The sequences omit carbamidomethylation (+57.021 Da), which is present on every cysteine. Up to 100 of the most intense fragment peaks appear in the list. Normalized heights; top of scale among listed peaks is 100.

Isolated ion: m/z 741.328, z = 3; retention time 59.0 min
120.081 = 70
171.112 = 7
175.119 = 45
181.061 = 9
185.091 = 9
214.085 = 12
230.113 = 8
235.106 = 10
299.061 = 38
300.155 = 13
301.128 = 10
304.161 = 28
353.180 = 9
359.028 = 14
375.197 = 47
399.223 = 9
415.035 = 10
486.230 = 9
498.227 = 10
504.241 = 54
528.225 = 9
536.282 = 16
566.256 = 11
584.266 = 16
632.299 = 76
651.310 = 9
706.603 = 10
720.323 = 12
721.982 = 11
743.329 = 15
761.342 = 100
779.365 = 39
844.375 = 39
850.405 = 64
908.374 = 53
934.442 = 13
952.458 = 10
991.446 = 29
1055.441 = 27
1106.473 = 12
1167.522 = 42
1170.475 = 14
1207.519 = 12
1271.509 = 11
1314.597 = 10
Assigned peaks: 175.119 y1; 304.161 y2; 375.197 y3; 504.241 y4; 632.299 y5; 761.342 y6; 908.374 y7; 1055.441 y8; 528.225 y8^2; 1170.475 y9; 1271.509 y10; 171.112 b2; 300.155 b3; 399.223 b4; 536.282 b5; 651.310 b6; 779.365 b8; 850.405 b9; 1167.522 b12; 584.266 b12^2; 1314.597 b13; 486.230 y4-H2O; 743.329 y6-H2O; 844.375 y7-CH4SO; 991.446 y8-CH4SO; 1106.473 y9-CH4SO; 1207.519 y10-CH4SO; 120.081 imm. F
Assignment: IGEVHDGAATTDFM(ox)EQEAER
Probability correct: 99%
Modified residues: oxidation on M14 | Theoretical neutral mass: 2220.9593 Da | Matched intensity: 81% | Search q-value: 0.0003 | Neutral mass: 2220.962 Da | Residues the ladder does not order: I1-G2, G7-A8

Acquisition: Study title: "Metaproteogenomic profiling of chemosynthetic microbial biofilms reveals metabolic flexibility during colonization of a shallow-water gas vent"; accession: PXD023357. Recorded for this sample: organism: microbial mat metagenome (Epsilon- and Gammaproteobacteria); material: filamentous microbial biofilm; setting: shallow-water marine gas vent, about 3 m depth; extract: total protein, Laemmli buffer and urea, in-gel trypsin digest; method: label-free nanoLC-MS/MS, C18, Q Exactive HF, data-dependent acquisition. Enzyme: trypsin.